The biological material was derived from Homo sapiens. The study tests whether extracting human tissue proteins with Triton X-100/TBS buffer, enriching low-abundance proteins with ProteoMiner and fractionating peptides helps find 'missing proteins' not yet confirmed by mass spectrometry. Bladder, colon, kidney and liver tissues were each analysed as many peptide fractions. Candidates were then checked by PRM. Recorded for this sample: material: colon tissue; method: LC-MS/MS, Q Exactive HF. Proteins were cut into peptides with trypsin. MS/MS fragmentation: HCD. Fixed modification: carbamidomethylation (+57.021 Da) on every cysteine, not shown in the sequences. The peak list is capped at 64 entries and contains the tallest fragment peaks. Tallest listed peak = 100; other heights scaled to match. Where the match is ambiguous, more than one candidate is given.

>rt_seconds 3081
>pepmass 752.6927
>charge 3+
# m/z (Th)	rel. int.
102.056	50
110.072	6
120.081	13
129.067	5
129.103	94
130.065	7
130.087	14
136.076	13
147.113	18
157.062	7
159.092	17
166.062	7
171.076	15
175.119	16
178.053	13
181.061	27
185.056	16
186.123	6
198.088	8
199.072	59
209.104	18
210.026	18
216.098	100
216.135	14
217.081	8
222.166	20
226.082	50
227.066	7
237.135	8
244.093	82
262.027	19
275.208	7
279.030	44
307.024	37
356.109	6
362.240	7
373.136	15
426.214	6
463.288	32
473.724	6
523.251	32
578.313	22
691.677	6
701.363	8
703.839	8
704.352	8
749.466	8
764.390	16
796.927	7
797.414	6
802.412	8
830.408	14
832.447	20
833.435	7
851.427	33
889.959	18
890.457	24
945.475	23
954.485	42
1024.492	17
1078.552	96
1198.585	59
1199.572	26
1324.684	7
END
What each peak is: 120.081 Imm-F, 129.103 y1-H2O, 130.087 y1-NH3, 147.113 y1, 159.092 Imm-W, 216.098 a2, 226.082 b2-H2O, 227.066 b2-NH3, 244.093 b2, 275.208 y2, 362.240 y3, 426.214 y7++, 463.288 y4, 578.313 y5, 764.390 y6, 851.427 y7, 1078.552 y10
Proposed sequence: N[Deamidated]QQDDGKMFIGGLSWDTSKK
Match confidence: 75%
Other contenders: NQ[Deamidated]QDDGKMFIGGLSWDTSKK (15%)
Too few site-determining ions to place the modification firmly.
From protein: Heterogeneous nuclear ribonucleoprotein D-like (HNRNPDL, O14979); Organism: Homo sapiens; Observed mass: 2255.056 Da